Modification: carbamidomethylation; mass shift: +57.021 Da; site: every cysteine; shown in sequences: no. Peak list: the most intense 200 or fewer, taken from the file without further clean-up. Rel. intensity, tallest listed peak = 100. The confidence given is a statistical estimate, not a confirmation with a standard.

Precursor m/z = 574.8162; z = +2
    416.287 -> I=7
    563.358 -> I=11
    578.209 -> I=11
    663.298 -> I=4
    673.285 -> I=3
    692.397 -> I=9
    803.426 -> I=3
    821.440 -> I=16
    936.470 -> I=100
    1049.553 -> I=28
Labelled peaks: 416.287 y4+, 563.358 y5+, 692.397 y6+, 821.440 y7+, 936.470 y8+, 1049.553 y9+, 803.426 y7-H2O+
Match: VLDEEFGIVK (prob. 0.99)
Modified residues: none
Formula: C53H85N11O17
Theoretical neutral mass: 1147.6125 Da
Precursor mass error: +4.7 ppm
Bonds covered: 6 of 9
Measured neutral mass: 1147.618 Da

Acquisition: Taxonomy: Arabidopsis thaliana. Experimental condition: material: rosette leaf, StrepTactin affinity eluate. The protease used was trypsin. The experiment used Q Exactive as its mass spectrometer.